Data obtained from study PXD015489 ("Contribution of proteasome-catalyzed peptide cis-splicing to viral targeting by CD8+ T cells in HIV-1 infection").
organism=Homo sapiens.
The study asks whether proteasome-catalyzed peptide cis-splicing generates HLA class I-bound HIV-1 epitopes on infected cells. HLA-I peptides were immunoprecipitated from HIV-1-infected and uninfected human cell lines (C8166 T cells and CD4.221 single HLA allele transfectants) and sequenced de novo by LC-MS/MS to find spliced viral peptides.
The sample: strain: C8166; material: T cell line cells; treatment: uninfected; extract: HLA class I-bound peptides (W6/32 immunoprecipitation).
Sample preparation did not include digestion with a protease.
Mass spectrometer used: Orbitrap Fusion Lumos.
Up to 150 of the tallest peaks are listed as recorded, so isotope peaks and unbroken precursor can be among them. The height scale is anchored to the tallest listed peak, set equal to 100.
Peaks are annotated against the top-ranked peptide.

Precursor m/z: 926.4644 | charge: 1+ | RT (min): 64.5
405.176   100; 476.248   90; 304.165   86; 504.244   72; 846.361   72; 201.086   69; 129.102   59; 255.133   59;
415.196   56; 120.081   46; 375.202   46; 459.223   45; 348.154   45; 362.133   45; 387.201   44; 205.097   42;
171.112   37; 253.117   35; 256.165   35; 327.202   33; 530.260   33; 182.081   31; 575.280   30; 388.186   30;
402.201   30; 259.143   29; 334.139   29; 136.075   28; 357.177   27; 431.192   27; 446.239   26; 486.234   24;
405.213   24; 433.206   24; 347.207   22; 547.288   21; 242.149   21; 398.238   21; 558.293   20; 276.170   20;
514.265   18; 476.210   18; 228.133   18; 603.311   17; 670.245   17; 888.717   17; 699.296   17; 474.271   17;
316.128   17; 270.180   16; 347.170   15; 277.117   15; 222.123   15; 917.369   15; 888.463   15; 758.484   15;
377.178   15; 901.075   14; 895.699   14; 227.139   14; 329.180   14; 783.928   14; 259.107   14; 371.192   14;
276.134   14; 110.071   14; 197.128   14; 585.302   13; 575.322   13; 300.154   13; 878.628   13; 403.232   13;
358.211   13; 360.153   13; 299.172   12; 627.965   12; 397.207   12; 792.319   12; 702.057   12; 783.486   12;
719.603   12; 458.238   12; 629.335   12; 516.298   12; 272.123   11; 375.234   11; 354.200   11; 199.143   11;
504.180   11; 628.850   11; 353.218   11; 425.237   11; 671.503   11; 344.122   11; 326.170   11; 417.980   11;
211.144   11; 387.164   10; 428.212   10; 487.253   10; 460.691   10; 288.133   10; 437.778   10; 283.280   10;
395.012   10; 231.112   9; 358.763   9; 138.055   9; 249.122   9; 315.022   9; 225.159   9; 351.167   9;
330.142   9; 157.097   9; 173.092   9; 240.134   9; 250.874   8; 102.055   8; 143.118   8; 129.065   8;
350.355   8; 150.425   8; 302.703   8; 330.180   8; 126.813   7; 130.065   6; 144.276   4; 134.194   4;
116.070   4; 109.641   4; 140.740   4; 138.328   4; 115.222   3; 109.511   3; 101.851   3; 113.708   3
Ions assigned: y1 182.081, y2 253.117, b2 201.086, b3 348.154, b4 405.176, b5 504.244, b6 603.311, y4-H2O 405.213, b4-H2O 387.164, b5-H2O 486.234, b6-H2O 585.302, a2 173.092, a4 377.178, a5 476.248, internal VAA 242.149, internal GVV 256.165, internal VVA 270.180, internal FGV 304.165, internal EFG-H2O 316.128, internal GVVA 327.202, internal EFG 334.139, internal FGVV 403.232, internal EFGV 433.206, imm. E 102.055, imm. F 120.081, imm. Y 136.075
Peptide candidates:
- AEFGVVAAY (confidence 85%)
- EFGVVAAYA (confidence 15%)
More than one sequence is compatible with the scan.
Mods: none
Molecular formula: C44H63N9O13
Theoretical neutral mass: 925.4545 Da
Cleavages seen: 7 of 8
Protein match: Tumor necrosis factor alpha-induced protein 2 (TNFAIP2, Q03169)
Position in protein: 241-249
Neutral mass: 925.457 Da